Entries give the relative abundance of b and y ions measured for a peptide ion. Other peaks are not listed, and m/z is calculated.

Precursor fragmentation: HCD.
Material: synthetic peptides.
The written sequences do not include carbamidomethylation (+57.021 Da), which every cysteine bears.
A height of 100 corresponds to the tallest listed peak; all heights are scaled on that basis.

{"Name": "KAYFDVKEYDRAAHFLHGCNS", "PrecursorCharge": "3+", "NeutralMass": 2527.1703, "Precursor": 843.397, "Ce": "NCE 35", "mz": [1269.591, 1200.545, 1165.026, 1113.489, 1083.495, 1046.524, 1009.961, 977.994, 971.415, 952.447, 921.452, 902.913, 847.918, 779.388, 724.366, 687.288, 635.299, 625.298, 574.204, 510.271, 437.145, 380.123, 363.203, 220.093, 200.139], "intensity": [9, 9, 13, 11, 21, 9, 18, 15, 14, 22, 20, 12, 39, 11, 13, 25, 12, 25, 100, 13, 9, 16, 34, 35, 30], "assignment": ["y(11)", "y(20)^2", "y(19)^2", "y(10)", "y(18)^2", "b(17)^2", "y(17)^2", "b(16)^2", "y(8)", "y(16)^2", "b(15)^2", "y(15)^2", "b(14)^2", "b(13)^2", "b(6)", "y(6)", "y(11)^2", "b(5)", "y(5)", "b(4)", "y(4)", "y(3)", "b(3)", "y(2)", "b(2)"]}

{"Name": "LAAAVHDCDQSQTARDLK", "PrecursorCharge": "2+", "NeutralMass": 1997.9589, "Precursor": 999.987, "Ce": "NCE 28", "mz": [1672.771, 1573.702, 1436.643, 1321.616, 1046.559, 953.415, 926.934, 907.926, 872.408, 870.392, 836.889, 787.355, 678.357, 563.330], "intensity": [29, 59, 41, 39, 68, 33, 34, 47, 46, 100, 47, 77, 35, 31], "assignment": ["y(14)", "y(13)", "y(12)", "y(11)", "y(9)", "b(9)", "b(17)^2", "y(16)^2", "y(15)^2", "b(16)^2", "y(14)^2", "y(13)^2", "b(7)", "b(6)"]}

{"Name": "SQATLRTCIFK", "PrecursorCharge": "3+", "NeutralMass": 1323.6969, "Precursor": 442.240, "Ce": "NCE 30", "mz": [937.529, 918.446, 668.344, 619.340, 567.296, 555.310, 519.792, 469.268, 412.726, 294.181, 287.135, 216.098, 147.113], "intensity": [3, 1, 2, 6, 1, 100, 20, 6, 4, 21, 2, 27, 19], "assignment": ["y(7)", "b(8)", "y(5)", "y(10)^2", "y(4)", "y(9)^2", "y(8)^2", "y(7)^2", "y(6)^2", "y(2)", "b(3)", "b(2)", "y(1)"]}

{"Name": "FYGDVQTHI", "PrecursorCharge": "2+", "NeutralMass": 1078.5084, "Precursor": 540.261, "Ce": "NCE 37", "mz": [932.447, 769.384, 712.362, 597.336, 498.267, 370.208, 368.160, 311.139, 269.161, 132.102], "intensity": [13, 50, 6, 20, 11, 46, 4, 9, 100, 1], "assignment": ["y(8)", "y(7)", "y(6)", "y(5)", "y(4)", "y(3)", "b(3)", "b(2)", "y(2)", "y(1)"]}

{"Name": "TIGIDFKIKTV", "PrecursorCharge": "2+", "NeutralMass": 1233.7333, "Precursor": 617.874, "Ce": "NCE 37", "mz": [1020.609, 850.503, 735.476, 588.408, 510.808, 460.313, 368.242, 347.229, 272.160, 219.134, 215.139, 118.086], "intensity": [56, 31, 21, 24, 8, 18, 7, 46, 100, 31, 98, 18], "assignment": ["y(9)", "y(7)", "y(6)", "y(5)", "y(9)^2", "y(4)", "y(6)^2", "y(3)", "b(3)", "y(2)", "b(2)", "y(1)"]}

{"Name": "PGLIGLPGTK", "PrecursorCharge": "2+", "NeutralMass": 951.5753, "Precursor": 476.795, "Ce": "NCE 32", "mz": [855.530, 798.508, 685.424, 572.340, 551.355, 515.319, 438.271, 402.235, 381.250, 305.182, 268.166, 258.163, 248.160, 155.081, 147.113], "intensity": [50, 19, 52, 79, 4, 8, 8, 100, 13, 3, 86, 3, 5, 76, 28], "assignment": ["y(9)", "y(8)", "y(7)", "y(6)", "b(6)", "y(5)", "b(5)", "y(4)", "b(4)", "y(3)", "b(3)", "y(5)^2", "y(2)", "b(2)", "y(1)"]}

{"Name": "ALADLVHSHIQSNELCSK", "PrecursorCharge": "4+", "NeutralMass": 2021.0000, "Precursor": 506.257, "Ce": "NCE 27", "mz": [1078.520, 965.436, 919.447, 883.928, 837.377, 826.415, 769.873, 758.381, 750.345, 720.338, 693.860, 651.809, 650.995, 636.302, 613.300, 593.322, 589.621, 551.279, 539.763, 513.584, 507.260, 483.221, 480.561, 419.192, 394.175, 375.676, 234.145, 185.128, 147.113], "intensity": [1, 4, 2, 7, 11, 5, 13, 2, 3, 20, 1, 8, 13, 4, 100, 2, 10, 9, 3, 4, 11, 1, 2, 1, 5, 1, 3, 19, 2], "assignment": ["y(9)", "y(8)", "y(16)^2", "y(15)^2", "y(7)", "y(14)^2", "y(13)^2", "b(14)^2", "y(6)", "y(12)^2", "b(13)^2", "y(11)^2", "y(17)^3", "y(5)", "y(16)^3", "b(11)^2", "y(15)^3", "y(14)^3", "y(9)^2", "y(13)^3", "y(4)", "y(8)^2", "y(12)^3", "y(7)^2", "y(3)", "y(6)^2", "y(2)", "b(2)", "y(1)"]}